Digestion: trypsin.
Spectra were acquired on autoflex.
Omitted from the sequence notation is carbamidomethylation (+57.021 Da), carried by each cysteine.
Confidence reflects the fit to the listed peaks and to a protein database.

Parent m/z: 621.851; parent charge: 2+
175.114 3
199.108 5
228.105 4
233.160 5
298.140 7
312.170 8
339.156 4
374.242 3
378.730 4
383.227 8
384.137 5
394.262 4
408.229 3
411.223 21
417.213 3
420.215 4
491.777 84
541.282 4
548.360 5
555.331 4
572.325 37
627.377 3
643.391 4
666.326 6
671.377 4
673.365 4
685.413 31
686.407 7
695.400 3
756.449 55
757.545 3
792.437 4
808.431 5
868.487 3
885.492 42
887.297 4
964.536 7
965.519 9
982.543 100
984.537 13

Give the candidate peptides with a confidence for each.
FLPEALFLHR [0.99]

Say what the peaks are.
298.140,internal PEA
374.242,internal LFL
378.730,y6^2
408.229,y3-17
411.223,internal LPEA
491.777,y8^2
572.325,y4
671.377,b6
685.413,y5
756.449,y6
885.492,y7
964.536,y8-18
965.519,y8-17
982.543,y8

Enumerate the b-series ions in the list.
b6.

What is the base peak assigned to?
That's y8 at m/z 982.543, in other words the last 8 residues (PEALFLHR), charge 1+.

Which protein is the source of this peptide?
Dol-P-Man:Man(5)GlcNAc(2)-PP-Dol alpha-1,3-mannosyltransferase (ALG3, Q92685), residues 278 to 287.